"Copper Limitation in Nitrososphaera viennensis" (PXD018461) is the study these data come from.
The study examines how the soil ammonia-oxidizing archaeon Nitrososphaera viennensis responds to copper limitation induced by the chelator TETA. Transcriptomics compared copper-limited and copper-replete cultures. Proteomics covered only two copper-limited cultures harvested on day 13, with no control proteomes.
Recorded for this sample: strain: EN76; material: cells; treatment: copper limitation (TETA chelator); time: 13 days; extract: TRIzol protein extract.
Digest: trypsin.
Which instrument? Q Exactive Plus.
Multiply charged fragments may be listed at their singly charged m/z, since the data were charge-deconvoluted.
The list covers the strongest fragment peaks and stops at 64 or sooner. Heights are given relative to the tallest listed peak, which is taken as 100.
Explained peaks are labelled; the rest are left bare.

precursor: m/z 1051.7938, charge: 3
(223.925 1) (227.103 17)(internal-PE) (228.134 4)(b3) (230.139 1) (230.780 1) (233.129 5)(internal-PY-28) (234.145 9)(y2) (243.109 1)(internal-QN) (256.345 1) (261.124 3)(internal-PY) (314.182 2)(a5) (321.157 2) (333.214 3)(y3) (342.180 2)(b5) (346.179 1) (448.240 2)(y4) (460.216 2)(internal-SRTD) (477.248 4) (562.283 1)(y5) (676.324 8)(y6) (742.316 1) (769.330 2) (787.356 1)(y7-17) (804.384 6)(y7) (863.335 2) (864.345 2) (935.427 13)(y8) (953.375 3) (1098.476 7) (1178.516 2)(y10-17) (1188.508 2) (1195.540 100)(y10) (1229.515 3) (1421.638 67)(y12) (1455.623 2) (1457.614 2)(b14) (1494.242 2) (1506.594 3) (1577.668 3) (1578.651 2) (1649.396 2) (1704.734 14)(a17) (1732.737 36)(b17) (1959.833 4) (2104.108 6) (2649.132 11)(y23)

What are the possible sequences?
GVAGGYGC[+57.0215]FESRTDAGFPEPYMQNNDVSK
Estimated confidence: very high

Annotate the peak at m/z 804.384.
The annotation at m/z 804.384 is y7, which stands for the last 7 residues (QNNDVSK), charge 1+.

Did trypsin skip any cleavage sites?
1 found, after R12.